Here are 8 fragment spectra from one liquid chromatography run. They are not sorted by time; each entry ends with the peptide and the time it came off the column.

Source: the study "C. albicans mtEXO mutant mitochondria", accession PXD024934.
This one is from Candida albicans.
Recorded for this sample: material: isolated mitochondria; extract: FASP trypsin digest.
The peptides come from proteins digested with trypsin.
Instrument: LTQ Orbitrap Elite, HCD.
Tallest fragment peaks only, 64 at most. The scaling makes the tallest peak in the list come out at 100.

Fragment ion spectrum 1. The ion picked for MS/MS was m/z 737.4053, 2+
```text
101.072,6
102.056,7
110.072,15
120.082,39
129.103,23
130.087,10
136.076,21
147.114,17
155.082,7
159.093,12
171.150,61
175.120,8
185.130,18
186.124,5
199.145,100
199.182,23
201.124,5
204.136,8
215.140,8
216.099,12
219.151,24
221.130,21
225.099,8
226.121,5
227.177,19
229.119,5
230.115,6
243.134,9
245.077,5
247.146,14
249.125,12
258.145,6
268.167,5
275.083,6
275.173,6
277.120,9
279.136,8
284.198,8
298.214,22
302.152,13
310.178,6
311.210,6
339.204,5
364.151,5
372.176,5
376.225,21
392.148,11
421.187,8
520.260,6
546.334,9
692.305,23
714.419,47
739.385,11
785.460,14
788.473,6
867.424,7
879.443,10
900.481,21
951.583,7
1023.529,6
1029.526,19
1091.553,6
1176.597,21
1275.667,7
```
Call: VVVFEDAPAGITAGK
Estimated confidence: 0.99
Peak identities: immonium E at 102.056, immonium F at 120.082, y(1)-18 at 129.103, y(1)-17 at 130.087, y(1) at 147.114, a(2) at 171.150, y(2)-18 at 186.124, b(2) at 199.145, y(2) at 204.136, internal-IT at 215.140, internal-VF-28 at 219.151, internal-PAG at 226.121, internal-TAG at 230.115, internal-ED at 245.077, internal-VF at 247.146, internal-FE-28 at 249.125, y(3)-17 at 258.145, y(3) at 275.173, internal-FE at 277.120, b(3) at 298.214, internal-PAGI at 339.204, y(4) at 376.225, internal-FED at 392.148, y(6) at 546.334, y(8) at 714.419, y(9) at 785.460, y(10) at 900.481, y(11) at 1029.526, y(12) at 1176.597, y(13) at 1275.667
RT: 84.3 min

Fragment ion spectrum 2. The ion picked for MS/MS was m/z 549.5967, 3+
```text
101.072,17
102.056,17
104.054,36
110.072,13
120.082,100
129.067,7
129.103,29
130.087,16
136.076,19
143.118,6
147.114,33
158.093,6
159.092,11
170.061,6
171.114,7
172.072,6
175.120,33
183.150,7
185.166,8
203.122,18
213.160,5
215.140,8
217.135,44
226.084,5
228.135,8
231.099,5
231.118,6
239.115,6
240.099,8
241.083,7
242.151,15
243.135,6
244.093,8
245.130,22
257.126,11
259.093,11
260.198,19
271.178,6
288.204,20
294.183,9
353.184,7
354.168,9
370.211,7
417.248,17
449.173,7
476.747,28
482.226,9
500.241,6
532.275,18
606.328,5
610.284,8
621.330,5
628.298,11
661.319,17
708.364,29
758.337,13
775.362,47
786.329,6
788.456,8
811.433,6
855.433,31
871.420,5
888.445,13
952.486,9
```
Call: EELQQMLNEDELR
Estimated confidence: 0.99
Peak identities: immonium Q at 101.072, a(1) at 102.056, immonium M at 104.054, y(1)-17 at 158.093, y(1) at 175.120, a(2) at 231.099, b(2)-18 at 241.083, b(2) at 259.093, y(2)-17 at 271.178, y(2) at 288.204, b(3)-18 at 354.168, internal-LQQ at 370.211, y(3) at 417.248, b(4)-18 at 482.226, b(4) at 500.241, y(4) at 532.275, b(5)-18 at 610.284, b(5) at 628.298, y(5) at 661.319, y(6)-17 at 758.337, y(6) at 775.362, y(7)-17 at 871.420, y(7) at 888.445
Further peaks fit a co-eluting peptide: FPFSTMEIK/2 at m/z 550.28, with y(1) at 147.114, b(2) at 245.130, y(2) at 260.198, y(5) at 621.330, y(6) at 708.364, y(7) at 855.433, y(8) at 952.486
RT: 100.0 min

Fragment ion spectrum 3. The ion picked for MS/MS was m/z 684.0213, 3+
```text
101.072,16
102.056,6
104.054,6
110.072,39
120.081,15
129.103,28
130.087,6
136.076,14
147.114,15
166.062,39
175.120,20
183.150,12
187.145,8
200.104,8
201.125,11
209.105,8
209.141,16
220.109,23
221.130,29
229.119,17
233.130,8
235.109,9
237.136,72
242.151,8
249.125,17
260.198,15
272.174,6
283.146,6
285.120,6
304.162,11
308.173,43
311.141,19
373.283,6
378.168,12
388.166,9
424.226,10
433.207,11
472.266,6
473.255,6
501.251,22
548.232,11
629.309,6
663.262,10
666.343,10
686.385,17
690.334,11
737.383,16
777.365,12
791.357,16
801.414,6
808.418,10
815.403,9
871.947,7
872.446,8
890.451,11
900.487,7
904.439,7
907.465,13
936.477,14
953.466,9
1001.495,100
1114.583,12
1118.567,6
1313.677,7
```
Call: VHALGGMAAQIPIKDDEER
Estimated confidence: 0.99
Peak identities: immonium Q at 101.072, immonium E at 102.056, immonium M at 104.054, immonium H at 110.072, y(1) at 175.120, internal-AQ at 200.104, internal-HA at 209.105, a(2) at 209.141, b(2) at 237.136, internal-QI at 242.151, y(2) at 304.162, b(3) at 308.173, y(3) at 433.207, y(8)(2+) at 501.251, y(4) at 548.232, y(5) at 663.262, b(7) at 666.343, b(8) at 737.383, y(6) at 791.357, b(9) at 808.418, y(15)(2+) at 815.403, y(16)(2+) at 871.947, y(16)(2+) isotope at 872.446, y(7) at 904.439, y(17)(2+) at 907.465, b(10) at 936.477, y(8) at 1001.495, y(9) at 1114.583, y(11) at 1313.677
RT: 65.3 min

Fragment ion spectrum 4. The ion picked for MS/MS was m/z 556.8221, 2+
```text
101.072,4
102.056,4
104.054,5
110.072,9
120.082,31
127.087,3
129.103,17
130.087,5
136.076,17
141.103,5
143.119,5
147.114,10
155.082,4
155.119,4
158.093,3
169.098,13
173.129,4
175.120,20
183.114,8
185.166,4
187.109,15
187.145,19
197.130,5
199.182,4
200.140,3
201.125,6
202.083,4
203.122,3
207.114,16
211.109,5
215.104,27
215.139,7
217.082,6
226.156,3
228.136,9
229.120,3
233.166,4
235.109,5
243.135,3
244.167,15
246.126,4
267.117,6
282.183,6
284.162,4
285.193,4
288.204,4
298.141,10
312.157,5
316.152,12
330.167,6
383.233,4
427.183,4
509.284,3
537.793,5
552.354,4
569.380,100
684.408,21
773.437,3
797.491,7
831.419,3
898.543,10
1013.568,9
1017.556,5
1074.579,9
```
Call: VDTLDPALLR
Estimated confidence: 0.99
Peak identities: internal-PA-28 at 141.103, y(1)-17 at 158.093, internal-PA at 169.098, y(1) at 175.120, a(2) at 187.109, internal-TL-28 at 187.145, internal-TL-18 at 197.130, internal-LD-28 at 201.125, b(2) at 215.104, internal-TL at 215.139, internal-DT at 217.082, internal-LD at 229.120, internal-PAL at 282.183, y(5)(2+) at 285.193, y(2) at 288.204, b(3)-18 at 298.141, internal-DTL-18 at 312.157, b(3) at 316.152, internal-DTL at 330.167, y(5)-17 at 552.354, y(5) at 569.380, y(6) at 684.408, y(7) at 797.491, y(8) at 898.543, y(9) at 1013.568
RT: 84.2 min

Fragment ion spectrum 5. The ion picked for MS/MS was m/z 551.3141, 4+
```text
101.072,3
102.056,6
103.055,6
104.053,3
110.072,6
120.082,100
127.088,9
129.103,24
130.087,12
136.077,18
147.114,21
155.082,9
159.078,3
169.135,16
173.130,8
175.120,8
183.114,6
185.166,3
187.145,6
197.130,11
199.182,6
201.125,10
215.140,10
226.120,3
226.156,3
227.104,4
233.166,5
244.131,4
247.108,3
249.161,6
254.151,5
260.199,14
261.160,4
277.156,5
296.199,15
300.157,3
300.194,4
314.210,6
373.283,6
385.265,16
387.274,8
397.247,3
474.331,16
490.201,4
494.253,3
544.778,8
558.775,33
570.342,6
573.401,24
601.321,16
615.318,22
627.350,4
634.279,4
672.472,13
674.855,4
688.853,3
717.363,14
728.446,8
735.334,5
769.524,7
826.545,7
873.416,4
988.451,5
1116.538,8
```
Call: KDMDIVREEIFGPVVTLIK
Estimated confidence: 0.99
Peak identities: immonium E at 102.056, immonium M at 104.053, immonium F at 120.082, internal-GP-28 at 127.088, y(1)-18 at 129.103, y(1)-17 at 130.087, y(1) at 147.114, internal-GP at 155.082, internal-PV-28 at 169.135, internal-VT-28 at 173.130, internal-VT-18 at 183.114, y(3)(2+) at 187.145, internal-PV at 197.130, internal-VT at 201.125, internal-TL at 215.140, b(2)-18 at 226.120, b(2)-17 at 227.104, internal-IF-28 at 233.166, b(2) at 244.131, internal-GPV at 254.151, y(2) at 260.199, internal-IF at 261.160, internal-PVV at 296.199, internal-VVT at 300.194, internal-VTL at 314.210, y(3) at 373.283, y(7)(2+) at 385.265, internal-PVVT at 397.247, y(4) at 474.331, b(4) at 490.201, b(8)(2+) at 494.253, b(9)(2+) at 558.775, y(5) at 573.401, b(10)(2+) at 615.318, y(6) at 672.472, b(11)(2+) at 688.853, b(12)(2+) at 717.363, y(7) at 769.524, y(8) at 826.545, b(9) at 1116.538
RT: 141.6 min

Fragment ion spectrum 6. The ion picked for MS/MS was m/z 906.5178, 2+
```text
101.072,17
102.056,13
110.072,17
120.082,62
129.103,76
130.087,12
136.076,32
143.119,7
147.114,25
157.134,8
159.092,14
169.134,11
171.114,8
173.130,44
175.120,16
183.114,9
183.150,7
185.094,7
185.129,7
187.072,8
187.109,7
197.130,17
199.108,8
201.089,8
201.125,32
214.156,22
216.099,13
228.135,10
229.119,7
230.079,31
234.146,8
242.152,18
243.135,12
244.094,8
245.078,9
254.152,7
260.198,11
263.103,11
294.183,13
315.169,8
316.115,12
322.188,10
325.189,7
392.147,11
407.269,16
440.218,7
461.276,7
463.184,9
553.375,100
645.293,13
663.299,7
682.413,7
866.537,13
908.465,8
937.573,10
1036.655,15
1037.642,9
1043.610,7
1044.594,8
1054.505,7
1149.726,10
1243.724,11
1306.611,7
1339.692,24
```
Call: TVFDEAIVAALEPPVIK
Estimated confidence: 0.99
Peak identities: immonium E at 102.056, immonium F at 120.082, y(1)-18 at 129.103, y(1)-17 at 130.087, y(1) at 147.114, a(2) at 173.130, b(2)-18 at 183.114, b(2) at 201.125, internal-VAA at 242.152, y(2) at 260.198, internal-PPV at 294.183, internal-DEA at 316.115, internal-FDE at 392.147, internal-PPVI at 407.269, internal-FDEA at 463.184, y(5) at 553.375, b(6)-18 at 645.293, b(6) at 663.299, y(6) at 682.413, y(8) at 866.537, y(9) at 937.573, y(10) at 1036.655, y(11) at 1149.726
RT: 162.2 min

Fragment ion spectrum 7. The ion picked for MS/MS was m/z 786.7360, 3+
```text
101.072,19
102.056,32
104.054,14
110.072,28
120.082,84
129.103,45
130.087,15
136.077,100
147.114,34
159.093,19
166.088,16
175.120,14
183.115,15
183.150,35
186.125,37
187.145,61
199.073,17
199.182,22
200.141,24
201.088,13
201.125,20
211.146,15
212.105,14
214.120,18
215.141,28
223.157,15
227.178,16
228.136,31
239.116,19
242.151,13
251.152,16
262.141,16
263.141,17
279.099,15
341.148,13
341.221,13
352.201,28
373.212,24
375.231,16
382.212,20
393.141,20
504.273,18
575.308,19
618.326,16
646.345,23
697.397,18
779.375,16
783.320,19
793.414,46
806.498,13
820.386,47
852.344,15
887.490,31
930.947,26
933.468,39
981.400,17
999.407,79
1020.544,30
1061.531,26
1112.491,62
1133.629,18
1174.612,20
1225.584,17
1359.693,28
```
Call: HINTDSDSELLLNIFAAELDK
Estimated confidence: 0.99
Peak identities: immonium E at 102.056, immonium H at 110.072, immonium F at 120.082, y(1)-18 at 129.103, y(1)-17 at 130.087, y(1) at 147.114, a(2) at 223.157, b(2) at 251.152, y(2) at 262.141, internal-LLN at 341.221, y(3) at 375.231, y(4) at 504.273, y(5) at 575.308, y(6) at 646.345, y(7) at 793.414, b(9)-18 at 981.400, b(9) at 999.407, y(9) at 1020.544, b(10) at 1112.491, y(10) at 1133.629, b(11) at 1225.584
RT: 163.8 min

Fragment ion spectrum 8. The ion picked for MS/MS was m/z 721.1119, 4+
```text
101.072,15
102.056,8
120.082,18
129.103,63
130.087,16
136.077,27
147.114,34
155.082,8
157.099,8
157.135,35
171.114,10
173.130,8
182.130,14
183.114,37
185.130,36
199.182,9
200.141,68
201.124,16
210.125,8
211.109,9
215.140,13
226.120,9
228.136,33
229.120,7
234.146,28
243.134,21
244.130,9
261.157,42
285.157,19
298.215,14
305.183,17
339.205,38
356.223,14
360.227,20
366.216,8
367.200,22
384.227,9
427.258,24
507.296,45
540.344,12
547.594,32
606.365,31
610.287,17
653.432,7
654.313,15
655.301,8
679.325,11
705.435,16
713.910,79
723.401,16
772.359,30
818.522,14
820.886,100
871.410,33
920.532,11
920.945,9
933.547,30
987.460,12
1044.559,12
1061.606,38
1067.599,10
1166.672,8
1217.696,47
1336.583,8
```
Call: ALLELLDDSAVTPGETRPAYDGYEASK
Estimated confidence: 0.99
Peak identities: immonium E at 102.056, y(1)-18 at 129.103, y(1)-17 at 130.087, immonium Y at 136.077, y(1) at 147.114, a(2) at 157.135, b(2) at 185.130, y(2) at 234.146, b(3) at 298.215, y(3) at 305.183, internal-LLE at 356.223, b(4) at 427.258, b(5) at 540.344, y(15)(3+) at 547.594, b(6) at 653.432, y(6) at 654.313, y(12)(2+) at 679.325, y(14)(2+) at 772.359, y(15)(2+) at 820.886, y(16)(2+) at 871.410, y(17)(2+) at 920.945
RT: 119.5 min